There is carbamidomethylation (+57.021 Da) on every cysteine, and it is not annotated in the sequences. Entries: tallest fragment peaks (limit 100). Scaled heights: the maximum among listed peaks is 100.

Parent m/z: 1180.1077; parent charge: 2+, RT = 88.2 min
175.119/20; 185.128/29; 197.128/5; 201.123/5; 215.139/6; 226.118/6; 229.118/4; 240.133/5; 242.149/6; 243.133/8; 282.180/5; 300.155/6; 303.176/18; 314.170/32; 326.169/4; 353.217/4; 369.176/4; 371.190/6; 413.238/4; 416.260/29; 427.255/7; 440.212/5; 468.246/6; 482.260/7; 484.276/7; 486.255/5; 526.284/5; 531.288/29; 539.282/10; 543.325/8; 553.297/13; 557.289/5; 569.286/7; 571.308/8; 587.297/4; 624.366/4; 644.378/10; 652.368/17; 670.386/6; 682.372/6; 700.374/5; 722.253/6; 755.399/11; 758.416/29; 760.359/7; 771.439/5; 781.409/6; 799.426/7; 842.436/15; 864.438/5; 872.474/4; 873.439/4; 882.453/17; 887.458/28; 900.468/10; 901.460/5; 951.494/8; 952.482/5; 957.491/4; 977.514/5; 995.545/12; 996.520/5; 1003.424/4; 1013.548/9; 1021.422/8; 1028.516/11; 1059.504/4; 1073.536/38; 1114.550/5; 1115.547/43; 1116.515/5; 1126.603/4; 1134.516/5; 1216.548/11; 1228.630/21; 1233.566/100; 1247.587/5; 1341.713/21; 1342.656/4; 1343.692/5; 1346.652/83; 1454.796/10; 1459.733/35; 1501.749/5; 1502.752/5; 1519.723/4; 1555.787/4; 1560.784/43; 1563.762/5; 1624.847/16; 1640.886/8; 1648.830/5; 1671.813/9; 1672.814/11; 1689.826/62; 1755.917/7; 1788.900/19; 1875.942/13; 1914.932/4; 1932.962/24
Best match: ALELGSVETLICWENLDIQR
ID confidence: almost certain
Molecular formula: C103H167N27O34S
Monoisotopic mass: 2358.1889 Da
Backbone bonds with an ion: 18 of 19
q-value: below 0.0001
Protein match: Eukaryotic peptide chain release factor subunit 1 (100118208, A0A7M7H6Y0)
Species: Nasonia vitripennis
Observed mass: 2358.201 Da
Residues the ladder does not order: A1-L2
Peak assignments:
- 175.119: y1
- 185.128: b2
- 197.128: internal TL-H2O
- 201.123: internal VE-CO
- 215.139: internal TL
- 229.118: internal VE
- 242.149: internal IQ
- 243.133: internal LE
- 300.155: internal ELG
- 303.176: y2
- 314.170: b3
- 413.238: internal LELG
- 416.260: y3
- 427.255: b4
- 484.276: b5
- 531.288: y4
- 553.297: b6-H2O
- 571.308: b6
- 644.378: y5
- 652.368: b7-H2O
- 758.416: y6
- 781.409: b8-H2O
- 799.426: b8
- 872.474: a9
- 882.453: b9-H2O
- 887.458: y7
- 900.468: b9
- 995.545: b10-H2O
- 1013.548: b10
- 1073.536: y8
- 1216.548: y9-NH3
- 1233.566: y9
- 1346.652: y10
- 1459.733: y11
- 1560.784: y12
- 1671.813: y13-H2O
- 1672.814: y13-NH3
- 1689.826: y13
- 1788.900: y14
- 1875.942: y15
- 1914.932: y16-H2O
- 1932.962: y16

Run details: Derived from Nasonia vitripennis. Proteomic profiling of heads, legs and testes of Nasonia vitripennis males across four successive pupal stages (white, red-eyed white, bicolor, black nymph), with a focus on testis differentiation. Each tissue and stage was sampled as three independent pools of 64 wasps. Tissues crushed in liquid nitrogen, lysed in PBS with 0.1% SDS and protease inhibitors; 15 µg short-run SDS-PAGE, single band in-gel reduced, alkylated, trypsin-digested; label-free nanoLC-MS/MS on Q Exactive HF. The protein sample was treated with trypsin for digestion. Source instrument: Q Exactive HF.